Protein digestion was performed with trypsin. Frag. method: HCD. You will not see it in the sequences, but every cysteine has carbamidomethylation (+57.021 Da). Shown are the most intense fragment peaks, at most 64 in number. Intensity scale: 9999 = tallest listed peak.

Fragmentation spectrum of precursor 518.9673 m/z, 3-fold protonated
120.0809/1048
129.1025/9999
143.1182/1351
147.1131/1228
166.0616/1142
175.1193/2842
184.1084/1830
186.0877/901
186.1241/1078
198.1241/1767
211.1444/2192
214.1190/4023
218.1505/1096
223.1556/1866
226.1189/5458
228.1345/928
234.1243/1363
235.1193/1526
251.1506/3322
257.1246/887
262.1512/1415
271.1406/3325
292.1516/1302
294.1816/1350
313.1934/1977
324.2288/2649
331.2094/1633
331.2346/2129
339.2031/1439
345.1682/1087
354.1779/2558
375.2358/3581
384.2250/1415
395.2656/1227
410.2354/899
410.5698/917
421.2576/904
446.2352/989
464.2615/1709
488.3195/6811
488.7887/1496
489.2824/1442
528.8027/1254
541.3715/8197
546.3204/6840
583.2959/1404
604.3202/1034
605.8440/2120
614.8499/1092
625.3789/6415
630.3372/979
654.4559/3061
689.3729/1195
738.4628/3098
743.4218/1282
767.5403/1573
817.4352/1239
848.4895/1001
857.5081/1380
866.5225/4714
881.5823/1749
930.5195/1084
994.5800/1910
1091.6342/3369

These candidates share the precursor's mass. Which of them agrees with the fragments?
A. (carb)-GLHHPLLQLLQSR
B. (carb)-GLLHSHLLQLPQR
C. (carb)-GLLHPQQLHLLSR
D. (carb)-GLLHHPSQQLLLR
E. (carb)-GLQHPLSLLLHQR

C. Counting the matched b and y ions gives 4 for A, 6 for B, 17 for C, 7 for D and 4 for E.

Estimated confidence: 0.99
Assignments: 175.1193 y1; 186.1241 a2; 198.1241 int. PQ-CO; 214.1190 b2; 223.1556 int. LH-CO; 226.1189 int. PQ; 235.1193 int. HP; 251.1506 int. LH; 257.1246 int. QQ; 262.1512 y2; 313.1934 y5²⁺; 354.1779 int. PQQ; 375.2358 y3; 410.2354 y10³⁺; 410.5698 y10³⁺ 13C; 464.2615 b4; 488.3195 y4; 488.7887 y8-H2O²⁺; 489.2824 y8-NH3²⁺; 546.3204 y9²⁺; 604.3202 int. PQQLH; 605.8440 y10-H2O²⁺; 614.8499 y10²⁺; 625.3789 y5; 689.3729 b6; 738.4628 y6; 817.4352 b7; 866.5225 y7; 930.5195 b8; 994.5800 y8; 1091.6342 y9